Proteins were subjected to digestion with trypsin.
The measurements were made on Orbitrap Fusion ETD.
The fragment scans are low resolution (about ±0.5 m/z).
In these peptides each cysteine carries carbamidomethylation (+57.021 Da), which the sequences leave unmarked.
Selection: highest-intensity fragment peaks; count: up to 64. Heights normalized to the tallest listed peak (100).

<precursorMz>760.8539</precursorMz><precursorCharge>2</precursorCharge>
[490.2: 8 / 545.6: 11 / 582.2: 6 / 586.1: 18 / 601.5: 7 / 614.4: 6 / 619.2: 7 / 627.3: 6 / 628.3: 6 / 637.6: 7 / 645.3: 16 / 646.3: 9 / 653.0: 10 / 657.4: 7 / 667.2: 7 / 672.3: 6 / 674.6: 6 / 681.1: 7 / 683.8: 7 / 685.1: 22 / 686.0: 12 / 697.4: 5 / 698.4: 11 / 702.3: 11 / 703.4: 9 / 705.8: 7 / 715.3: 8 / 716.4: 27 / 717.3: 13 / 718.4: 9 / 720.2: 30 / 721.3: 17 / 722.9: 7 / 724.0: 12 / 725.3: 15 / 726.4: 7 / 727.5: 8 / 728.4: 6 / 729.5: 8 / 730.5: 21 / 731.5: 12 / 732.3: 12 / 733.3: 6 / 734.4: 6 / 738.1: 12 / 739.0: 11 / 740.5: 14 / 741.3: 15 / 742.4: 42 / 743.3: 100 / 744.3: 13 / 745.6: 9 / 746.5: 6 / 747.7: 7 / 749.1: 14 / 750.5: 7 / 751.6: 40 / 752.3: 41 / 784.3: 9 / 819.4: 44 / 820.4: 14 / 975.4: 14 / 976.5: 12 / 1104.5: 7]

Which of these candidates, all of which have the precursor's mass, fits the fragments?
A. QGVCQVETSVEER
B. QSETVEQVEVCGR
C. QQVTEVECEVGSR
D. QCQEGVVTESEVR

Answer: D (QCQEGVVTESEVR).

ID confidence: 99%
Explained peaks: y4 490.2 | b5-NH3 586.1 | y5 619.2 | b6 702.3 | y6 720.2 | y6 iso1 721.3 | prec-H2O++ 752.3 | b7-NH3 784.3 | y7 819.4 | y7 iso1 820.4 | y9 975.4 | y10 1104.5